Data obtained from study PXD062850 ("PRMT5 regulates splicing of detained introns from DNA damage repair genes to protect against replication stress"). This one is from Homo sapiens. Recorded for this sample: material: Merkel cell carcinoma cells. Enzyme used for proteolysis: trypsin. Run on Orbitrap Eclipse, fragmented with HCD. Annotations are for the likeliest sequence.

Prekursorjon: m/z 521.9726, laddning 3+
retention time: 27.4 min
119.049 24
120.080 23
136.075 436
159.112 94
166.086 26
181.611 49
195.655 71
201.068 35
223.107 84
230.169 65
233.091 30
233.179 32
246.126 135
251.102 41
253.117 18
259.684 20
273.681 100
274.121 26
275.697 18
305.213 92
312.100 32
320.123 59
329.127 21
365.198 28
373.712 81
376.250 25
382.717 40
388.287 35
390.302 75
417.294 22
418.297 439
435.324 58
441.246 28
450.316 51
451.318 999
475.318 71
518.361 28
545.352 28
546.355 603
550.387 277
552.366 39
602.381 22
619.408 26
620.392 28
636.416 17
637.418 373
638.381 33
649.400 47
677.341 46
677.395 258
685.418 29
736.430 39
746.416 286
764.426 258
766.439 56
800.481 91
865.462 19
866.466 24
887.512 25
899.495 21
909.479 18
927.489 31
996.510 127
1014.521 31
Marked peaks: 451.32: y1 +K[TMTpro] | 550.39: y2 +V | 275.70: y2 2+ | 637.42: y3 +S | 800.48: y4 +Y | 887.51: y5 +S | 418.30: b1 +[TMTpro]-I | 546.36: b2 +Q | 677.40: b3 +M | 764.43: b4 +S | 927.49: b5 +Y | 1014.52: b6 +S | 619.41: y3-H2O | 620.39: y3-NH3 | 746.42: b4-H2O | 909.48: b5-H2O | 996.51: b6-H2O | 390.30: a1 | 518.36: a2 | 649.40: a3 | 736.43: a4 | 899.50: a5 | 223.11: SY-CO internal | 233.09: SY-H2O internal | 251.10: SY internal | 136.08: imm Y | 305.21: tag ion
Leading candidate: [TMTpro]-IQMSYSVK[TMTpro] 99%
Precursor error: -1.8 ppm
Intensity explained: 75%
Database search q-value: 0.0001
Protein: Transmembrane 9 superfamily member 3 (TM9SF3, Q9HD45)
Taxon: Homo sapiens
Neutral mass: 1562.896 Da